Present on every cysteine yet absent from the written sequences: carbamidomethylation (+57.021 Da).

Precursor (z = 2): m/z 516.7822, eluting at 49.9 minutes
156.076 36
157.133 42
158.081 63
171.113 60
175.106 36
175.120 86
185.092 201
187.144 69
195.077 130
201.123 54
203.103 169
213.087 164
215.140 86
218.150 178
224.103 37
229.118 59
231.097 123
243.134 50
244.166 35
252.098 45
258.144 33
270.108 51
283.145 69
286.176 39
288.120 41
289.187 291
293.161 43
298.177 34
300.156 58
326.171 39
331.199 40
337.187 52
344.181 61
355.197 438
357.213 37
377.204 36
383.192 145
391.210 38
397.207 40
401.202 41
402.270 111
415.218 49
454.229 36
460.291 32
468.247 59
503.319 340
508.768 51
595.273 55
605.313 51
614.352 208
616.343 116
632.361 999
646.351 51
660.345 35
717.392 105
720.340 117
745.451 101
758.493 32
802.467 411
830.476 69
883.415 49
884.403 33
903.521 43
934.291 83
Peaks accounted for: {"y2 +AK": 218.150, "y3 +A": 289.187, "y4 +I": 402.270, "y5 +T": 503.319, "y6 +E": 632.361, "y7 +I": 745.451, "y8 +G": 802.467, "y9 +T": 903.521, "b2 +ET": 231.097, "b3 +G": 288.120, "b4 +I": 401.202, "y2-NH3": 201.123, "y6-H2O": 614.352, "b2-H2O": 213.087, "b3-H2O": 270.108, "b4-H2O": 383.192, "a2": 203.103, "int GI": 171.113, "int TI-CO": 187.144, "int TI": 215.140, "int IE": 243.134, "int TIA": 286.176, "int GIE": 300.156, "int IET-H2O": 326.171, "int IET": 344.181, "int TIAA": 357.213, "int ETIA": 415.218}
Interpretation: ETGIETIAAK [very high]
Mods: none | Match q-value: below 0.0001 | Protein match: Metallo-beta-lactamase domain-containing protein (aq_1625, O67548) | Species: Aquifex aeolicus | Precursor neutral mass: 1031.550 Da | Residues whose order the peaks leave open: A9-K10

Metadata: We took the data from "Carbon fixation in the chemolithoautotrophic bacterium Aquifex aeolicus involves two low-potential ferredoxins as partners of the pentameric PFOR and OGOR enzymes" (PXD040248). The specimen is from Aquifex aeolicus. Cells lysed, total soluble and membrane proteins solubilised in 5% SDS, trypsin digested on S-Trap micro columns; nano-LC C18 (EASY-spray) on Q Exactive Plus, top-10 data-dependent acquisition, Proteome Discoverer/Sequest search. The sample: strain: VF5; material: cells; medium: SME mineral medium with thiosulfate under H2/CO2; time: late exponential phase; extract: total protein extract (5% SDS), S-Trap digestion. Digestion protease: trypsin. The fragmentation method was HCD.